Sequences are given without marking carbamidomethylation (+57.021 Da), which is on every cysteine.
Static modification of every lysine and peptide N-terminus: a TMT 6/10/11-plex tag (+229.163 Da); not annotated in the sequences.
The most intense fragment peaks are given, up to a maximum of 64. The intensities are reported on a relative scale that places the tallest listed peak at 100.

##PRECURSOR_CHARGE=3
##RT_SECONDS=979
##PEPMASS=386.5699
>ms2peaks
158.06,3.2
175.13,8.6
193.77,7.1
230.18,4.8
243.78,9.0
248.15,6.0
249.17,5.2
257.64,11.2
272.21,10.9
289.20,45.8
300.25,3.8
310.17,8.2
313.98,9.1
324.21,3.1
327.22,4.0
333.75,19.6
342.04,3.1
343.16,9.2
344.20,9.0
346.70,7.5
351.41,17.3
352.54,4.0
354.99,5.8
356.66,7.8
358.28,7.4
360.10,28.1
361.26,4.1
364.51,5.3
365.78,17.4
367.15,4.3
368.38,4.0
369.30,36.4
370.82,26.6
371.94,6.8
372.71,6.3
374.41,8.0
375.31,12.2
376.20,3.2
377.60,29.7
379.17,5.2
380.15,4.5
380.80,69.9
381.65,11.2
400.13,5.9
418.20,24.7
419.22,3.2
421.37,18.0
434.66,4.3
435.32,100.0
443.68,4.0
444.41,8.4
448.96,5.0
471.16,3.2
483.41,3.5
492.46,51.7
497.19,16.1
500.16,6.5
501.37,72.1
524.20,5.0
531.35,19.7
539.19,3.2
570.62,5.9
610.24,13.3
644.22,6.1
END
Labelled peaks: 435.32 = b5++, 380.80 = precursor-H2O+++, 492.46 = b6++, 289.20 = y2+, 370.82 = b4++, 418.20 = y3+, 531.35 = y4+, 272.21 = y2-NH3+, 175.13 = y1+, 358.28 = a1+, 419.22 = y3+ isotope
ID: RQLIENR 99%
Chemical formula: C46[13C]4H89N16[15N]O14 | Calculated monoisotopic mass: 1156.6879 Da | Precursor error: -0.1 ppm | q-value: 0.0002 | From protein: CCR4-NOT transcription complex subunit 3 (Cnot3, Q8K0V4) | Residues: 75-81 | Neutral mass: 1156.688 Da

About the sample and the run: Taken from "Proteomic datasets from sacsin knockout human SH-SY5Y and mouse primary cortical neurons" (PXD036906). Organism: Mus musculus. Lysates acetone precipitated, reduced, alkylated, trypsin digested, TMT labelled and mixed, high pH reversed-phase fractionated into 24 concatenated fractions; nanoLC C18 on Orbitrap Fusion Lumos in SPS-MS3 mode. Digestion was done with trypsin. Fragment ions were generated by CID. Fragment masses are of low resolution, good to about 0.5 m/z.